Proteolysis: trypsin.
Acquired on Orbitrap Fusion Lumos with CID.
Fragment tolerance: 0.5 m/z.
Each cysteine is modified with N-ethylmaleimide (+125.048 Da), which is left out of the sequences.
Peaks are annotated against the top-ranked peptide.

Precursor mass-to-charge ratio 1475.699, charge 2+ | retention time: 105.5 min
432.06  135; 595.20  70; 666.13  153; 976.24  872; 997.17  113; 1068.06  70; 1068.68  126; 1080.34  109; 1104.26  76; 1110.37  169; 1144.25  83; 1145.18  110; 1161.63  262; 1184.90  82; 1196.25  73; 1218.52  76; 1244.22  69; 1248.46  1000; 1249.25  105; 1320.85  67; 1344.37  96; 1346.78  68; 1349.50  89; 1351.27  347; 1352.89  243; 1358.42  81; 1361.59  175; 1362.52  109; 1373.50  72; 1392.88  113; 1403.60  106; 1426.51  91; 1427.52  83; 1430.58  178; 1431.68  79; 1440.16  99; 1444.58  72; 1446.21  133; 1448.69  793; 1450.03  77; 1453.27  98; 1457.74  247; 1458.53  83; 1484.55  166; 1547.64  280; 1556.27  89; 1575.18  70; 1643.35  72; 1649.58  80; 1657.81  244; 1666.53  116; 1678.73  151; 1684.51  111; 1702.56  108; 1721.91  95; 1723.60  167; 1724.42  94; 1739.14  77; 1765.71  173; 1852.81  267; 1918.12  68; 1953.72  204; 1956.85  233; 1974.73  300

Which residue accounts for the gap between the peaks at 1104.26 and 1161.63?
The step is 57.37; glycine (G) has residue mass 57.02 and matches it.

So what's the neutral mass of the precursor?
Computed: 2949.383 Da. Method: (m/z − 1.00728) × 2.

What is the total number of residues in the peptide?
Residues: 29.

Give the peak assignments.
y4 at 432.06; y5 +Y at 595.20; y6 +A at 666.13; y10 at 976.24; y11 +Q at 1104.26; y12 +G at 1161.63; y13 +S at 1248.46; y14 +I at 1361.59; y15 +S at 1448.69; y16 +V at 1547.64; y17 +M at 1678.73; y18 +S at 1765.71; y19 +S at 1852.81; y20 +T at 1953.72; b9 at 997.17; b13 at 1403.60; b16 +VSI at 1702.56; b19 +SGQ at 1974.73; y15-H2O at 1430.58; b10-H2O at 1080.34; b14-H2O at 1484.55; y14 isotope at 1362.52; y15-H2O isotope at 1431.68

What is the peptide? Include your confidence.
#1 EQGGGCILNTSSMVSISGQPGGVAYPTSK | very high

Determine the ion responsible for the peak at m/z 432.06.
Ion: y4. m/z: 432.06. Corresponds to the last 4 residues (PTSK), charge 1+.

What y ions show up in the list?
y4, y5, y6, y10, y11, y12, y13, y14, y15, y16, y17, y18, y19 and y20.

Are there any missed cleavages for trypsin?
Zero.

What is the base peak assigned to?
For m/z 1248.46, the assignment is y13: the last 13 residues (SGQPGGVAYPTSK), charge 1+.